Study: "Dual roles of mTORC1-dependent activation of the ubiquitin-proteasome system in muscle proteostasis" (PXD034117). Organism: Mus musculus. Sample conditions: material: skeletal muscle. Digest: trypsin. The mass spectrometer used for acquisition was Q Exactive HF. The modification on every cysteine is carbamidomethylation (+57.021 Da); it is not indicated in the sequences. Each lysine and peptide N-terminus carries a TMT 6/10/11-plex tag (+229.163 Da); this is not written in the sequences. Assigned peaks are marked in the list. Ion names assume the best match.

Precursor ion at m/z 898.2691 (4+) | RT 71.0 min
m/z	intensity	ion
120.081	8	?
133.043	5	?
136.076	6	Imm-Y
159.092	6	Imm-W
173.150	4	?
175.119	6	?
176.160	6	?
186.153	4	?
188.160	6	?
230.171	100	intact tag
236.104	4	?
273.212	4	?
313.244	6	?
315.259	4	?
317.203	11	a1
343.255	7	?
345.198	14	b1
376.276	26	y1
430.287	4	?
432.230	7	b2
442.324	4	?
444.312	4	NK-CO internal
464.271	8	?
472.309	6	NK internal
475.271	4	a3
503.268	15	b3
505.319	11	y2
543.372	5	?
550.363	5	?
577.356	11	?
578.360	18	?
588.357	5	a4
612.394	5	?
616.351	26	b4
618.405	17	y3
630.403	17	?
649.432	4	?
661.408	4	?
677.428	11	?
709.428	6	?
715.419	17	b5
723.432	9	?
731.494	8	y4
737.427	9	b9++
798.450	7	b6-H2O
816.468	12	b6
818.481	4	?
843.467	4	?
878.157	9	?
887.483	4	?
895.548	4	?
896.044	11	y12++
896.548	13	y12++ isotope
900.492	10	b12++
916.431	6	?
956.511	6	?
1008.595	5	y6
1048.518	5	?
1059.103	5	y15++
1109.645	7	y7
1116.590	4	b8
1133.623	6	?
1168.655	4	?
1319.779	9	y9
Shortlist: {"DSALVTWNKPNDGGKPITNYILEK": "99%"}
Monoisotopic mass: 3589.0327 Da | Share of listed intensity explained: 62% | Bond coverage: 16 of 23 | Protein: Titin (Ttn, A2ASS6) | Protein positions: 18815-18838 | Species: Mus musculus | Residues whose order the peaks leave open: W7-N8, P10-D12, G13-K15, P16-I17, N19-Y20